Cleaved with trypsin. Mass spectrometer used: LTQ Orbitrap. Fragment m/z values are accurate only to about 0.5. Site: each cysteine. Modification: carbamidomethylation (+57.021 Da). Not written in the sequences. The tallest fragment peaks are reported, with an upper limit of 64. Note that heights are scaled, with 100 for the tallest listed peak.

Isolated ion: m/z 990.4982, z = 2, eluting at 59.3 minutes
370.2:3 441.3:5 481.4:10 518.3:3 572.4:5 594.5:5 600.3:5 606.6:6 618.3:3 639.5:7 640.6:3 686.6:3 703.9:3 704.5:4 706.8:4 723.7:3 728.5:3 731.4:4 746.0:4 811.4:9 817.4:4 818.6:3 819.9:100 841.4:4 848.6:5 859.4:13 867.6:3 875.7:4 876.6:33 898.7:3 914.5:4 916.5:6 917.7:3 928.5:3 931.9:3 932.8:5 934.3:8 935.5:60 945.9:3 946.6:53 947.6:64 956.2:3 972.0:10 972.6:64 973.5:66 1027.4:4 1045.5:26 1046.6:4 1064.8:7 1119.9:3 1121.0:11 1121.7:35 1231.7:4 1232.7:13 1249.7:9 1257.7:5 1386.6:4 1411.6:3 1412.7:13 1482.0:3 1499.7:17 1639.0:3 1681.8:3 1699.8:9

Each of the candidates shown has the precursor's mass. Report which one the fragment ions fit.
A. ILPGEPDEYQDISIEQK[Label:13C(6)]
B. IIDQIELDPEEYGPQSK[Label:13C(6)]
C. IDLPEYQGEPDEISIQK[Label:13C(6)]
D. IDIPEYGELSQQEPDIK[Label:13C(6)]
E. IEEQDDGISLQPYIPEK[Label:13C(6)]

C fits best.

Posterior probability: 0.99
Labelled peaks: 481.4 y4, 594.5 y5, 935.5 y8, 1121.7 y10, 1249.7 y11, 1412.7 y12, 706.8 y12²⁺, 819.9 y14²⁺, 876.6 y15²⁺, 934.3 y16²⁺, 731.4 b6, 859.4 b7, 916.5 b8, 1045.5 b9, 1257.7 b11, 1386.6 b12, 1499.7 b13, 1699.8 b15, 1231.7 y11-H2O, 1232.7 y11-NH3, 841.4 b7-H2O, 1027.4 b9-H2O, 1681.8 b15-H2O, 811.4 y14-H2O²⁺ or y14-NH3²⁺